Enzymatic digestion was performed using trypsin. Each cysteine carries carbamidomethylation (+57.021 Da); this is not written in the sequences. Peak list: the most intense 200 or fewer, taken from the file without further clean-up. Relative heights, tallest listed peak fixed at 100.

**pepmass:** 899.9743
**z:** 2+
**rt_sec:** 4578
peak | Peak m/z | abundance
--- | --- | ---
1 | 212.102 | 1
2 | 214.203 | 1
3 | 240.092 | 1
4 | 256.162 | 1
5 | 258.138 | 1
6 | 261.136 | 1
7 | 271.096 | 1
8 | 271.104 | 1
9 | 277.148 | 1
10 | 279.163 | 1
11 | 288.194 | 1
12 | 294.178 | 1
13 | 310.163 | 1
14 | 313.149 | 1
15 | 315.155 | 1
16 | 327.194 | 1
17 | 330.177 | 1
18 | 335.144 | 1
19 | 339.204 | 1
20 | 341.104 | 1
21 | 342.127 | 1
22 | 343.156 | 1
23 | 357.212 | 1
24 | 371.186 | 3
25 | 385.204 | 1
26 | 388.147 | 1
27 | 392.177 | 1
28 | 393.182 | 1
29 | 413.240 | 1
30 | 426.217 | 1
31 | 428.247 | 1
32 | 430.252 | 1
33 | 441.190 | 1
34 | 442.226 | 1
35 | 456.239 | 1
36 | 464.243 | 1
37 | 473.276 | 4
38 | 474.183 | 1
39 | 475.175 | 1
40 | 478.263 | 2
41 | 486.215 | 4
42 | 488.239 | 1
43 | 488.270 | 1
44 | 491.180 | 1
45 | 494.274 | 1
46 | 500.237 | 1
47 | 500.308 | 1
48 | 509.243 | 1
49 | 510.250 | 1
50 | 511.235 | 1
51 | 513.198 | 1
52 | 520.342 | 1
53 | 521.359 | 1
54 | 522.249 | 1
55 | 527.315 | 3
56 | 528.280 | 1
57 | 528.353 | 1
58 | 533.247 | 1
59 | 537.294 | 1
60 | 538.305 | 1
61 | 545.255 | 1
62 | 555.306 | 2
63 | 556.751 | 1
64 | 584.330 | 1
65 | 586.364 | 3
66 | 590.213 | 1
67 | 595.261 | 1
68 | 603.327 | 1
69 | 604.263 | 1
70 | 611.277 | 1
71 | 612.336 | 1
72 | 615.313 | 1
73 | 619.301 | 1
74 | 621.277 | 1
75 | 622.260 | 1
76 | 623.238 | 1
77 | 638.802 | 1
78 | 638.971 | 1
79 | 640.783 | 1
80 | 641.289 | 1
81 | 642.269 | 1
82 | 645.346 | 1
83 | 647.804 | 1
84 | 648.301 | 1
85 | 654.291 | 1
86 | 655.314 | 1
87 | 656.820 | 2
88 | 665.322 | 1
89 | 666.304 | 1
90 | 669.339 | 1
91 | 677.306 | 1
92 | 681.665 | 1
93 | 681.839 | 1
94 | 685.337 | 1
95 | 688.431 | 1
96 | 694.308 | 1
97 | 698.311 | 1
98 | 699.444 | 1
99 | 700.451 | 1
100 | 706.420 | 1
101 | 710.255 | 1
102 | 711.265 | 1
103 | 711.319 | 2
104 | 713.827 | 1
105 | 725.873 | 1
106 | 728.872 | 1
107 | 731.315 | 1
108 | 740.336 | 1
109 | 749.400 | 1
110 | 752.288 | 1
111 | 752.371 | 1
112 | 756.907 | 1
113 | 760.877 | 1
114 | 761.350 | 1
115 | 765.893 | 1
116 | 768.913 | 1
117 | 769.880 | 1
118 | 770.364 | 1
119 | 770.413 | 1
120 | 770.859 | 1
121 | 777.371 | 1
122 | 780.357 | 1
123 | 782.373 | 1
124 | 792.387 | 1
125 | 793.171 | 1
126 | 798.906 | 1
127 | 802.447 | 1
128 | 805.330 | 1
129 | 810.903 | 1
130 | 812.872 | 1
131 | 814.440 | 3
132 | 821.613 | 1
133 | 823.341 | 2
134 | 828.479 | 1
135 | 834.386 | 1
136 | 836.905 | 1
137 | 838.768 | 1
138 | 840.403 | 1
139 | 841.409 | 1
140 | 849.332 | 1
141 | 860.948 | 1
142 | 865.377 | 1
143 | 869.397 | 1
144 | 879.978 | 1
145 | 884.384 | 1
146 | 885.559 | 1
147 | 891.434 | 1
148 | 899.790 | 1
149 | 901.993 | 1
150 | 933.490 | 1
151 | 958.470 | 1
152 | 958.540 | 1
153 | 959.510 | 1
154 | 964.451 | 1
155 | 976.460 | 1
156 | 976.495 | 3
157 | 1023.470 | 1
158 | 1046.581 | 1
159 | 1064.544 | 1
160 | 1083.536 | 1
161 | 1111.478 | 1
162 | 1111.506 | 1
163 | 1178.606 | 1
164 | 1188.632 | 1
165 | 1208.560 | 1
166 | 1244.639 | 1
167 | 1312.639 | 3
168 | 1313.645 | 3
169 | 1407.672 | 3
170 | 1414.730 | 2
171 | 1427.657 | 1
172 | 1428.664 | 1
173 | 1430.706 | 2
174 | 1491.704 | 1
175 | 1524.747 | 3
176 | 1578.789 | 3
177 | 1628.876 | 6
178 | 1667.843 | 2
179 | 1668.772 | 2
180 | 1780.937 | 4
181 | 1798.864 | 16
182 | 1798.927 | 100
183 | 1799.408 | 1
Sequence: GLVDGIGTEEEILGQIR
Match probability: 90%
Could also be: none
Modifications: none
Chemical formula: C77H131N21O28
Matched intensity: 44%
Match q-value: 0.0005
Neutral mass: 1797.934 Da
Residues whose order the peaks leave open: G1-D4, T8-E10, G14-Q15, I16-R17
Peak annotations: {"1798.927": "p", "473.276": "y4", "527.315": "a6", "586.364": "y5", "1414.730": "y13", "555.306": "b6", "699.444": "y6", "584.330": "a7", "700.451": "y6 M+1", "612.336": "b7", "1244.639": "y11", "385.204": "b4", "537.294": "b6-H2O", "442.226": "b5", "828.479": "y7", "288.194": "y2"}